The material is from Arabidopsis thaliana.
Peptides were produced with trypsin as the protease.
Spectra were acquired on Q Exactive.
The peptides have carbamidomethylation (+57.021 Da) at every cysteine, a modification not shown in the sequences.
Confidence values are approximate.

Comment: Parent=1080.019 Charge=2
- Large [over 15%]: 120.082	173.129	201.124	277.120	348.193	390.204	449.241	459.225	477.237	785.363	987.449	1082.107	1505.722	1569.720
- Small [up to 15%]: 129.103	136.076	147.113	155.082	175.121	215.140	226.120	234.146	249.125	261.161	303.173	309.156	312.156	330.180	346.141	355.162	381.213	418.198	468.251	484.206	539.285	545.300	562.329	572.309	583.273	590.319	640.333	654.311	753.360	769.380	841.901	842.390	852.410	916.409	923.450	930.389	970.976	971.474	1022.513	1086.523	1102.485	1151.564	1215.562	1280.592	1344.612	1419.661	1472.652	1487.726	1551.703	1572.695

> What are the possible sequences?
SIFEIPGAEEVAM(+15.99)ETASFSK 99%

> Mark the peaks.
y_1 at 147.113, y_2 at 234.146, y_3 at 381.213, y_4 at 468.251, y_5 at 539.285, y_6 at 640.333, y_7 at 769.380, y_8 at 916.409, y_9 at 987.449, y_10 at 1086.523, y_11 at 1215.562, y_12 at 1344.612, y_14 at 1472.652, y_15 at 1569.720, y_15²⁺ at 785.363, y_16²⁺ at 841.901, b_2 at 201.124, b_3 at 348.193, b_4 at 477.237, b_5 at 590.319, y_1-H2O at 129.103, y_8-CH4SO at 852.410, y_9-CH4SO at 923.450, y_10-CH4SO at 1022.513, y_11-CH4SO at 1151.564, y_15-CH4SO at 1505.722, y_15-H2O at 1551.703, y_15-CH4SO²⁺ at 753.360, b_3-H2O at 330.180, b_4-H2O at 459.225, b_5-H2O at 572.309, a_2 at 173.129, a_4 at 449.241, a_5 at 562.329, int(PG) at 155.082, int(PGA) at 226.120, int(FE-CO) at 249.125, int(IF) at 261.161, int(FE) at 277.120, int(PGAE) at 355.162, int(IFE) at 390.204, int(PGAEE) at 484.206, int(PGAEEV) at 583.273, Imm-F at 120.082

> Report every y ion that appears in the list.
y1, y2, y3, y4, y5, y6, y7, y8, y9, y10, y11, y12, y14, y15 and y16.